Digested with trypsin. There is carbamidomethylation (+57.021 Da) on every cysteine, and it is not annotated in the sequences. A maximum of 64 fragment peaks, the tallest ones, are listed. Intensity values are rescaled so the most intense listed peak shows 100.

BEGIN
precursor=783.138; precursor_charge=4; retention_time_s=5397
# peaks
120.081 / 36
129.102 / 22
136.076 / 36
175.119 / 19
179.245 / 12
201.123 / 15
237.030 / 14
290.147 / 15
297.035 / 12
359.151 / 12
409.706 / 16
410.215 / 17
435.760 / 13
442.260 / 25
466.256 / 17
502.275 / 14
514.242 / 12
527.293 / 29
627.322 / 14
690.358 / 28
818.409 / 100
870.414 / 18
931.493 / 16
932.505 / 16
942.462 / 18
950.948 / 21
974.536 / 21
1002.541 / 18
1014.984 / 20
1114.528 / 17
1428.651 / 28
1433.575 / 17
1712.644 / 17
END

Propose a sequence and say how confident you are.
RLEAGYQIAVETEQIGQEMLENLSHDR (very high)

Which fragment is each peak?
175.119: y1, 290.147: y2, 514.242: y4, 627.322: y5, 870.414: y7, 1114.528: y9, 1428.651: y12, 1014.984: y17 2+, 527.293: b5, 690.358: b6, 818.409: b7, 409.706: b7 2+, 931.493: b8, 466.256: b8 2+, 1002.541: b9, 974.536: a9, 201.123: internal-LS, 136.076: imm Y

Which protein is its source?
Vesicle transport through interaction with t-SNAREs homolog 1A (VTI1A, Q96AJ9), residues 131 to 157.

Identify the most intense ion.
m/z 818.409 = b7; the first 7 residues (RLEAGYQ), charge 1+.

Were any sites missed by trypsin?
1: after R1.